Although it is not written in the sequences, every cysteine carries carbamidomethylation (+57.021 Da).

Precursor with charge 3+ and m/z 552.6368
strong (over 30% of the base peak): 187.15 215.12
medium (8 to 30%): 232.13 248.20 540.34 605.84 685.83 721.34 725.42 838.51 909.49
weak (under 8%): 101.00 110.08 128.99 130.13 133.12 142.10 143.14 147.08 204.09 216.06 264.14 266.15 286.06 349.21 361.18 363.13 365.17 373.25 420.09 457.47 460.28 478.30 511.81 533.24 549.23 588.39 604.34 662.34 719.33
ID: TLACMGLAIHQVLTK, 99%
Formula: C72H126N20O20S2
Calculated mass: 1654.8899 Da
Precursor error: -0.8 ppm
Cleavages seen: 13 of 14
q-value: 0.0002
Measured neutral mass: 1654.889 Da
Annotation: 187.15 = a2 | 215.12 = b2 | 725.42 = y6 | 909.49 = y8 | 721.34 = y13++ | 838.51 = y7 | 605.84 = y11++ | 685.83 = y12++ | 248.20 = y2 | 540.34 = y10++ | 147.08 = y1 | 588.39 = y5 | 361.18 = y3 | 365.17 = b7-H2O++ | 460.28 = y4 | 286.06 = b3 | 110.08 = imm H | 511.81 = y9++ | 549.23 = a5

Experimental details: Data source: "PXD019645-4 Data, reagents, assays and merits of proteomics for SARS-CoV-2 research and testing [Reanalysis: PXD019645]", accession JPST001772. Digestion: trypsin. Which instrument? Orbitrap Fusion Lumos. Low-resolution MS/MS; allow 0.5 m/z on fragment masses.